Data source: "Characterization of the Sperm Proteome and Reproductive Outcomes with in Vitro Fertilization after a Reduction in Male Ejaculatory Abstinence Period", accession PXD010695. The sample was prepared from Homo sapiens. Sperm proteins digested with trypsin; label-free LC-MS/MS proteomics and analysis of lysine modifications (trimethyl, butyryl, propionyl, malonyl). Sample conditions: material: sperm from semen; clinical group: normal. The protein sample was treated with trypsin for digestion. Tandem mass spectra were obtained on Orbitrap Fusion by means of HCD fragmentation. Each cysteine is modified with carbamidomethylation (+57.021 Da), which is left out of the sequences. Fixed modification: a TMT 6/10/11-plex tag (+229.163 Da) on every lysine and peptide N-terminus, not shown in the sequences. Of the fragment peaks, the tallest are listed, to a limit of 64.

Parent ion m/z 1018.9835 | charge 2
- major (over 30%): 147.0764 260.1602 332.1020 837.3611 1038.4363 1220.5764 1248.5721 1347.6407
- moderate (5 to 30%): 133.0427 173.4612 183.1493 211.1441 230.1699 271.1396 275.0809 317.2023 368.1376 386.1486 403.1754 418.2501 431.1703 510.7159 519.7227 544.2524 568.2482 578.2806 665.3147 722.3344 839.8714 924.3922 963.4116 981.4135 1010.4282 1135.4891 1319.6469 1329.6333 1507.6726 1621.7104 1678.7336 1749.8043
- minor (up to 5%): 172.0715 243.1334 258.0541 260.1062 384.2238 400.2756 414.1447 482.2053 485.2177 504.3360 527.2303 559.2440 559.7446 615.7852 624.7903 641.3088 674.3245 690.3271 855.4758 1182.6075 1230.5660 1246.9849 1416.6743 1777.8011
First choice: STCSGDSGGPLVCNGVLQ, confident, 99%
Modifications: only the fixed ones
Elemental formula: C79[13C]4H138N23[15N]O31S2
Calculated monoisotopic mass: 2035.9506 Da
Matched intensity: 78%
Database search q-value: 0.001
Termini: one end was not made by the enzyme
Matched peaks:
ion	m/z
C(cam) immonium	133.0427
y1	147.0764
NG internal	172.0715
PL-CO internal	183.1493
PL internal	211.1441
intact tag	230.1699
y2-NH3	243.1334
VC internal	260.1062
y2	260.1602
NGV internal	271.1396
CN internal	275.0809
b1	317.2023
CNG internal	332.1020
NGVL internal	384.2238
b2	418.2501
VCNG internal	431.1703
b3	578.2806
PLVCNG internal	641.3088
b4	665.3147
y6	690.3271
b5	722.3344
b6	837.3611
b7	924.3922
b8-H2O	963.4116
b8	981.4135
b9	1038.4363
b10	1135.4891
a11	1220.5764
b11-H2O	1230.5660
b11	1248.5721
a12	1319.6469
b12-H2O	1329.6333
b12	1347.6407
b13	1507.6726
b14	1621.7104
b15	1678.7336
a16	1749.8043
b16	1777.8011